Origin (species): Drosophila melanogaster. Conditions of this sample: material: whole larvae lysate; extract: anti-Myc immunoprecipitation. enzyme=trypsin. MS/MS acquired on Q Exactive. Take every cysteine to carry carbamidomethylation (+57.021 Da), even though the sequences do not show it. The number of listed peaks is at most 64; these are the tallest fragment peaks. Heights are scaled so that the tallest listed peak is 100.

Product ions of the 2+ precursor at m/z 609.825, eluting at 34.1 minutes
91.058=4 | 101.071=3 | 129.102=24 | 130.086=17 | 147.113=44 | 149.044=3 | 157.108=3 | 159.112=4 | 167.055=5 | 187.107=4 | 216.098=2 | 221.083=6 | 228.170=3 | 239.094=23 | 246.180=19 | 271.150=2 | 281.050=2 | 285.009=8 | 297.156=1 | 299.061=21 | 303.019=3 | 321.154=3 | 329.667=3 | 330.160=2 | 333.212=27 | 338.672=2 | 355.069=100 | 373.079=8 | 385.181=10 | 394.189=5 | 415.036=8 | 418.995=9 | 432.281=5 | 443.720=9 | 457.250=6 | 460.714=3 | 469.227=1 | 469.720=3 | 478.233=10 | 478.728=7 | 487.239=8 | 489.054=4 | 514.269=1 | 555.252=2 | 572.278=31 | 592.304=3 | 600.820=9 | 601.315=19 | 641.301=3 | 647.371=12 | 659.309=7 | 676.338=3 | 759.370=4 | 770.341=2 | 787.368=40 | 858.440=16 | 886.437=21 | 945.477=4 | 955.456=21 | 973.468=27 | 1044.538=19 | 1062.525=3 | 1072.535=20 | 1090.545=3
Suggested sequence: RNSVDSQVSVK
Confidence: 0.99
Alternative assignments: -
Elemental formula: C49H87N17O19 | Monoisotopic mass: 1217.6364 Da | Cleavages seen: 8 of 10 | Organism: Drosophila melanogaster | Precursor neutral mass: 1217.635 Da
Fragment assignments: 101.071 is imm. Q, 129.102 is y(1)-H2O, 130.086 is y(1)-NH3, 147.113 is y(1), 159.112 is int(SV-CO), 187.107 is int(SV), 216.098 is int(SQ), 228.170 is y(2)-H2O, 246.180 is y(2), 271.150 is b(2), 321.154 is b(6)-H2O++, 330.160 is b(6)++, 333.212 is y(3), 385.181 is b(7)-H2O++, 394.189 is b(7)++, 432.281 is y(4), 443.720 is b(8)++, 457.250 is b(4), 478.233 is b(9)-H2O++, 478.728 is b(9)-NH3++, 487.239 is b(9)++, 555.252 is b(5)-NH3, 572.278 is b(5), 600.820 is parent-H2O++, 601.315 is parent-NH3++, 641.301 is b(6)-H2O, 647.371 is y(6), 659.309 is b(6), 759.370 is a(7), 770.341 is b(7)-NH3, 787.368 is b(7), 858.440 is a(8), 886.437 is b(8), 945.477 is a(9), 955.456 is b(9)-H2O, 973.468 is b(9), 1044.538 is y(10)-H2O, 1072.535 is b(10)